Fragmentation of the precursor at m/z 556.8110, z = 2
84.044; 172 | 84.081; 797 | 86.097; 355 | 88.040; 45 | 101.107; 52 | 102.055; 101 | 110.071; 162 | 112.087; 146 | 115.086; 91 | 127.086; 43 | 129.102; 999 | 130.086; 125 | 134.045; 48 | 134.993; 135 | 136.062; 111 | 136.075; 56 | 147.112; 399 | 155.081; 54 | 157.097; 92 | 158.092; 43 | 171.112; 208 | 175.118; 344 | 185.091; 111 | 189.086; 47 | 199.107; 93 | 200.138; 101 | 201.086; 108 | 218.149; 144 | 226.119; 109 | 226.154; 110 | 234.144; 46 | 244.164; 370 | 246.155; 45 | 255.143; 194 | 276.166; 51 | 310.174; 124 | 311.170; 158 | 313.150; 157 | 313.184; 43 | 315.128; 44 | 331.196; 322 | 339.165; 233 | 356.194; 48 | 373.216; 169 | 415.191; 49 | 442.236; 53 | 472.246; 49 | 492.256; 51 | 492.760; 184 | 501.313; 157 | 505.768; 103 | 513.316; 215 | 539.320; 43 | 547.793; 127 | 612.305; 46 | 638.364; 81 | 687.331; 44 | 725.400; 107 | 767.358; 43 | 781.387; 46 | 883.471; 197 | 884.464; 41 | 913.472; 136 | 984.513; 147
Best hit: KTSASHKPTR [very strong, 99%]
Chemical formula: C46H81N17O15
Intensity explained: 33%
Protein match: Microtubule associated protein 6 (MAP6, A0A5F8AFI8)
Protein positions: 387-396
Taxon: Macaca mulatta
Measured neutral mass: 1111.607 Da
Order not shown by the fragments: S3-A4
What each peak is: 84.08 (Imm-K-NH3) | 101.11 (a1) | 110.07 (Imm-H) | 112.09 (Imm-R-NH3) | 158.09 (y1-NH3) | 175.12 (y1) | 276.17 (y2) | 311.17 (y5-NH3^2+) | 356.19 (y3-NH3) | 373.22 (y3) | 442.24 (y8^2+) | 492.76 (y9^2+) | 501.31 (y4) | 547.79 (p-H2O^2+) | 612.31 (b6) | 638.36 (y5) | 725.40 (y6) | 883.47 (y8) | 984.51 (y9)

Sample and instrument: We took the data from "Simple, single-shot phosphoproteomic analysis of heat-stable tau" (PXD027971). Organisms in this study: Macaca mulatta and Rattus norvegicus. Sample details: material: dorsolateral prefrontal cortex; time: 25.3 years of age; age group: aged; extract: heat-stable fraction, total lysate (unenriched). The protein sample was treated with trypsin for digestion. Mass spectrometer: Q Exactive.